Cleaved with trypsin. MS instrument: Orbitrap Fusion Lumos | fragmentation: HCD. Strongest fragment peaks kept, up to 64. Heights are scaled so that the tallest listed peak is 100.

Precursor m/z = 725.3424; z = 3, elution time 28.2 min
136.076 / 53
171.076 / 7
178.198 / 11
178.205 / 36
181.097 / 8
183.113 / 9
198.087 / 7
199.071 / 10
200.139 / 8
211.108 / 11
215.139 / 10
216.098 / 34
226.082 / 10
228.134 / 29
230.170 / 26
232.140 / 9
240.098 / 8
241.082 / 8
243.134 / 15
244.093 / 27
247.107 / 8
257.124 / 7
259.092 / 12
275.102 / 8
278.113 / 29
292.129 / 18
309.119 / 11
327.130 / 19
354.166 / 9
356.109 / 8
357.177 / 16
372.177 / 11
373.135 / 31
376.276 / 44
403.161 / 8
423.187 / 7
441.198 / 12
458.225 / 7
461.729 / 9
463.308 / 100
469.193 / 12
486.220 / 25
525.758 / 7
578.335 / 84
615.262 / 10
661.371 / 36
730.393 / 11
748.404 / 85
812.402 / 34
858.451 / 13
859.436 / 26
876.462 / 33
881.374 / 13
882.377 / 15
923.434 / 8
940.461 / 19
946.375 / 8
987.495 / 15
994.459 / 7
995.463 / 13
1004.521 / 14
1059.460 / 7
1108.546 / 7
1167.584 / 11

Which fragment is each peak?
376.276: y_1+ | 463.308: y_2+ | 578.335: y_3+ | 812.402: y_5+ | 940.461: y_6+ | 228.134: b_2+ | 357.177: b_3+ | 486.220: b_4+ | 661.371: y_4-CH4SO+ | 748.404: y_5-CH4SO+ | 876.462: y_6-CH4SO+ | 923.434: y_6-NH3+ | 461.729: y_6-H2O++ | 1004.521: y_7-CH4SO+ | 525.758: y_7-H2O++ | 1167.584: y_8-CH4SO+ | 211.108: b_2-NH3+ | 469.193: b_4-NH3+ | 200.139: a_2+ | 458.225: a_4+ | 354.166: int(EEL-H2O) | 372.177: int(EEL) | 373.135: int(NEE) | 136.076: imm(Y) | 230.170: intact tag

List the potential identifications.
  INEELESQYQQSM[Oxidation]DSK[TMT6plex] (confidence 0.99)